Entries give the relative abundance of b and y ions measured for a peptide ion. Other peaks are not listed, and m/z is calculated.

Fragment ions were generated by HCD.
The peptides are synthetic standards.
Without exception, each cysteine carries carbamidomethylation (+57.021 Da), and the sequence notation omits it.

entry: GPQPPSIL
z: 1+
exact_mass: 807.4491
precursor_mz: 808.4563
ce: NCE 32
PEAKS
* 155.081 : 1.0 b2
* 283.140 : 3.0 b3
* 380.193 : 5.0 b4
* 429.271 : 8.0 y4
* 526.324 : 100.0 y5
* 564.278 : 1.0 b6
* 677.362 : 7.0 b7

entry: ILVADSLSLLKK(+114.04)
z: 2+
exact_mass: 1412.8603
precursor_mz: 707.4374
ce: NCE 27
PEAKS
* 227.175 : 100.0 b2
* 261.156 : 24.0 y1
* 326.244 : 34.0 b3
* 389.251 : 35.0 y2
* 397.281 : 8.0 b4
* 502.335 : 24.0 y3
* 509.301 : 2.0 y8²⁺
* 512.308 : 10.0 b5
* 544.819 : 4.0 y9²⁺
* 594.353 : 34.0 y10²⁺
* 599.340 : 10.0 b6
* 615.419 : 17.0 y4
* 650.895 : 14.0 y11²⁺
* 702.451 : 63.0 y5
* 712.424 : 5.0 b7
* 799.456 : 6.0 b8
* 815.535 : 20.0 y6
* 902.567 : 32.0 y7
* 912.540 : 4.0 b9
* 1017.594 : 51.0 y8
* 1025.624 : 4.0 b10
* 1088.631 : 88.0 y9
* 1153.719 : 1.0 b11
* 1187.699 : 74.0 y10
* 1300.783 : 6.0 y11

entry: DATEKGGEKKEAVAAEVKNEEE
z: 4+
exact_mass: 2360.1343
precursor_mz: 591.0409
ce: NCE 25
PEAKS
* 148.060 : 63.3 y1
* 187.071 : 10.0 b2
* 277.103 : 3.3 y2
* 374.180 : 6.7 y6²⁺
* 472.244 : 6.7 b14³⁺
* 495.923 : 13.3 b15³⁺
* 538.937 : 20.0 b16³⁺
* 571.960 : 6.7 b17³⁺
* 587.291 : 16.7 b11²⁺
* 614.658 : 6.7 b18³⁺
* 622.810 : 6.7 b12²⁺
* 648.284 : 20.0 y5
* 652.673 : 3.3 b19³⁺
* 672.344 : 16.7 b13²⁺
* 695.687 : 36.7 b20³⁺
* 707.862 : 30.0 b14²⁺
* 738.701 : 100.0 b21³⁺
* 743.381 : 23.3 b15²⁺
* 747.352 : 26.7 y6
* 807.902 : 43.3 b16²⁺
* 857.436 : 10.0 b17²⁺
* 876.395 : 13.3 y7
* 947.432 : 6.7 y8

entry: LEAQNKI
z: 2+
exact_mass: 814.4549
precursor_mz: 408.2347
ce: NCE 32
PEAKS
* 132.102 : 10.0 y1
* 260.197 : 35.0 y2
* 374.240 : 51.0 y3
* 502.298 : 7.0 y4
* 573.336 : 100.0 y5
* 684.367 : 24.0 b6
* 702.378 : 59.0 y6

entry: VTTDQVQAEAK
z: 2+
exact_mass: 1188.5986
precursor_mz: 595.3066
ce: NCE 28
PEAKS
* 147.113 : 8.0 y1
* 201.123 : 57.0 b2
* 218.150 : 22.0 y2
* 347.193 : 7.0 y3
* 387.211 : 2.0 y7²⁺
* 417.198 : 2.0 b4
* 418.230 : 19.0 y4
* 444.725 : 11.0 y8²⁺
* 495.249 : 100.0 y9²⁺
* 545.257 : 4.0 b5
* 545.772 : 29.0 y10²⁺
* 546.288 : 36.0 y5
* 644.325 : 2.0 b6
* 645.357 : 44.0 y6
* 773.415 : 15.0 y7
* 888.442 : 61.0 y8
* 972.463 : 5.0 b9
* 989.490 : 87.0 y9
* 1090.537 : 16.0 y10

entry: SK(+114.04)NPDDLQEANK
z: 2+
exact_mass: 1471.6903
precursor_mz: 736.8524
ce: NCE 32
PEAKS
* 147.113 : 5.0 y1
* 261.156 : 9.0 y2
* 330.177 : 28.0 b2
* 332.193 : 10.0 y3
* 444.220 : 36.0 b3
* 461.235 : 12.0 y4
* 515.246 : 4.0 y9²⁺
* 572.267 : 7.0 y10²⁺
* 589.294 : 8.0 y5
* 656.300 : 1.0 b5
* 693.336 : 1.0 y11²⁺
* 702.378 : 11.0 y6
* 817.405 : 12.0 y7
* 932.432 : 7.0 y8
* 1012.469 : 9.0 b8
* 1029.485 : 100.0 y9
* 1141.512 : 1.0 b9
* 1143.528 : 49.0 y10

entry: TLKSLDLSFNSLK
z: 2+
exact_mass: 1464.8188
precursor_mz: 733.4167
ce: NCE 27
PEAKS
* 147.113 : 6.0 y1
* 215.139 : 11.0 b2
* 260.197 : 3.0 y2
* 343.234 : 8.0 b3
* 347.229 : 4.0 y3
* 430.266 : 12.0 b4
* 461.272 : 5.0 y4
* 543.350 : 7.0 b5
* 603.822 : 3.0 b11²⁺
* 608.340 : 5.0 y5
* 626.351 : 100.0 y11²⁺
* 658.377 : 10.0 b6
* 682.893 : 8.0 y12²⁺
* 695.372 : 14.0 y6
* 771.461 : 4.0 b7
* 808.456 : 18.0 y7
* 858.493 : 2.0 b8
* 923.483 : 23.0 y8
* 1036.567 : 20.0 y9
* 1119.604 : 1.0 b10
* 1123.599 : 63.0 y10
* 1206.636 : 2.0 b11
* 1251.694 : 17.0 y11
* 1319.721 : 3.0 b12

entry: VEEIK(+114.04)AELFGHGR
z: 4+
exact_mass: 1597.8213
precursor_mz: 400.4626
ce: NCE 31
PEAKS
* 175.119 : 7.0 y1
* 185.103 : 16.0 y3²⁺
* 213.614 : 13.0 y4²⁺
* 229.118 : 34.0 b2
* 232.140 : 18.0 y2
* 287.148 : 28.0 y5²⁺
* 343.690 : 20.0 y6²⁺
* 358.161 : 17.0 b3
* 369.199 : 20.0 y3
* 376.868 : 2.0 y9³⁺
* 408.212 : 10.0 y7²⁺
* 414.563 : 4.0 y10³⁺
* 426.221 : 100.0 y4
* 443.730 : 25.0 y8²⁺
* 456.570 : 10.0 b11³⁺
* 457.235 : 7.0 b7²⁺
* 457.577 : 1.0 y11³⁺
* 471.245 : 4.0 b4
* 475.577 : 11.0 b12³⁺
* 564.799 : 10.0 y9²⁺
* 573.289 : 81.0 y5
* 621.341 : 3.0 y10²⁺
* 684.351 : 4.0 b11²⁺
* 686.373 : 29.0 y6
* 815.416 : 15.0 y7
* 886.453 : 15.0 y8

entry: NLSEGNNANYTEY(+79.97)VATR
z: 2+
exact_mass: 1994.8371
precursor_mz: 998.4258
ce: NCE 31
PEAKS
* 175.119 : 16.0 y1
* 228.134 : 48.0 b2
* 276.167 : 14.0 y2
* 315.166 : 12.0 b3
* 347.204 : 44.0 y3
* 446.272 : 22.0 y4
* 689.302 : 32.0 y5
* 800.353 : 18.0 b8
* 818.344 : 30.0 y6
* 884.862 : 3.0 y15²⁺
* 919.392 : 100.0 y7
* 1082.455 : 68.0 y8
* 1178.507 : 9.0 b11
* 1196.498 : 89.0 y9
* 1267.535 : 53.0 y10
* 1381.578 : 29.0 y11
* 1495.621 : 10.0 y12
* 1552.643 : 32.0 y13
* 1768.717 : 4.0 y15

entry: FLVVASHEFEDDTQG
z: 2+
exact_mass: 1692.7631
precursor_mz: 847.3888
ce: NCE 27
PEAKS
* 204.098 : 44.0 y2
* 261.160 : 100.0 b2
* 305.146 : 13.0 y3
* 360.228 : 46.0 b3
* 420.173 : 3.0 y4
* 459.297 : 9.0 b4
* 530.334 : 5.0 b5
* 535.199 : 2.0 y5
* 580.293 : 2.0 b10²⁺
* 617.366 : 2.0 b6
* 637.806 : 5.0 b11²⁺
* 695.320 : 11.0 b12²⁺
* 745.844 : 21.0 b13²⁺
* 754.425 : 7.0 b7
* 811.310 : 2.0 y7
* 883.467 : 20.0 b8
* 1077.412 : 3.0 y9
* 1159.578 : 32.0 b10
* 1164.444 : 6.0 y10
* 1235.481 : 10.0 y11
* 1274.605 : 22.0 b11
* 1334.550 : 10.0 y12
* 1389.632 : 38.0 b12
* 1433.618 : 7.0 y13
* 1490.680 : 23.0 b13

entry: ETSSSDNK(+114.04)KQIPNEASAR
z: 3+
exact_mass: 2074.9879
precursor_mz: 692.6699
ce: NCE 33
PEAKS
* 175.119 : 2.0 y1
* 231.098 : 4.0 b2
* 246.156 : 1.0 y2
* 333.188 : 3.0 y3
* 372.685 : 18.0 y7²⁺
* 404.225 : 8.0 y4
* 429.227 : 2.0 y8²⁺
* 533.268 : 5.0 y5
* 557.304 : 2.0 y10²⁺
* 610.281 : 1.0 b10²⁺
* 647.311 : 10.0 y6
* 678.373 : 3.0 y11²⁺
* 735.395 : 5.0 y12²⁺
* 744.363 : 100.0 y7
* 792.908 : 3.0 y13²⁺
* 836.424 : 7.0 y14²⁺
* 857.448 : 11.0 y8
* 879.940 : 8.0 y15²⁺
* 923.456 : 18.0 y16²⁺
* 985.506 : 10.0 y9
* 1091.496 : 1.0 b9
* 1113.601 : 4.0 y10
* 1332.639 : 1.0 b11

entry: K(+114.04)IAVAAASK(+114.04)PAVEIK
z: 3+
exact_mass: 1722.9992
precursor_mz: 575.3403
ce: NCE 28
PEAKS
* 147.113 : 5.0 y1
* 260.197 : 9.0 y2
* 328.703 : 15.0 y6²⁺
* 334.708 : 1.0 b6²⁺
* 356.229 : 6.0 b2
* 370.227 : 1.0 b7²⁺
* 389.239 : 4.0 y3
* 427.266 : 4.0 b3
* 449.771 : 7.0 y7²⁺
* 488.308 : 4.0 y4
* 493.287 : 13.0 y8²⁺
* 526.335 : 9.0 b4
* 528.806 : 6.0 y9²⁺
* 534.812 : 6.0 b9²⁺
* 559.345 : 4.0 y5
* 564.325 : 3.0 y10²⁺
* 597.372 : 10.0 b5
* 599.843 : 4.0 y11²⁺
* 649.377 : 2.0 y12²⁺
* 656.398 : 100.0 y6
* 668.409 : 18.0 b6
* 684.896 : 9.0 y13²⁺
* 732.912 : 3.0 b13²⁺
* 739.446 : 22.0 b7
* 741.438 : 2.0 y14²⁺
* 789.454 : 1.0 b14²⁺
* 826.478 : 7.0 b8
* 898.536 : 5.0 y7
* 985.568 : 9.0 y8
* 1056.605 : 3.0 y9
* 1068.616 : 3.0 b9
* 1127.642 : 1.0 y10